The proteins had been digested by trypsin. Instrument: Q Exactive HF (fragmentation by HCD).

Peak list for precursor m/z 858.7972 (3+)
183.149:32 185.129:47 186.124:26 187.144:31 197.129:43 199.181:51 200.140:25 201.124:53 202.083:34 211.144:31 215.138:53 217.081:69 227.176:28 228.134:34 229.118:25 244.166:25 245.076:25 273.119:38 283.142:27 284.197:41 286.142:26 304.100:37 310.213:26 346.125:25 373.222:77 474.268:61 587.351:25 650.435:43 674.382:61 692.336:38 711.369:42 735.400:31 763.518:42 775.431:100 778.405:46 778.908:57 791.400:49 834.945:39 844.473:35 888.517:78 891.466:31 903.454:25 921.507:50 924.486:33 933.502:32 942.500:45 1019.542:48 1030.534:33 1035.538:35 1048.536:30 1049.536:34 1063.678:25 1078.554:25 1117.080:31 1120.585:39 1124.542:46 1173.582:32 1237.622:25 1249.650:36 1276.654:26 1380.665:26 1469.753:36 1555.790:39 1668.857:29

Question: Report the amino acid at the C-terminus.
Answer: Arginine (R)

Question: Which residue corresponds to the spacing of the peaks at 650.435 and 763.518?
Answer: The spacing of 113.083 matches leucine or isoleucine (L/I), whose residue mass is 113.084.

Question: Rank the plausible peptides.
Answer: ARIPVIIATQMMETMITSLTPTR [confident]

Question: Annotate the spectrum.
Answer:
| m/z | ion |
|---|---|
| 310.21 | IPV internal |
| 373.22 | y3 |
| 474.27 | y4 |
| 587.35 | y5 |
| 650.44 | b6 |
| 674.38 | y6 |
| 763.52 | b7 |
| 775.43 | y7 |
| 778.41 | b14²⁺ |
| 778.91 | b14²⁺+i |
| 834.95 | b15-H2O²⁺ |
| 888.52 | y8 |
| 891.47 | b16-H2O²⁺ |
| 942.50 | b17-NH3²⁺ |
| 1019.54 | y9 |
| 1063.68 | b10 |
| 1120.59 | y10 |
| 1249.65 | y11 |
| 1380.67 | y12 |
| 1668.86 | b15-H2O |

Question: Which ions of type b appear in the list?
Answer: b6, b7, b10 and b14.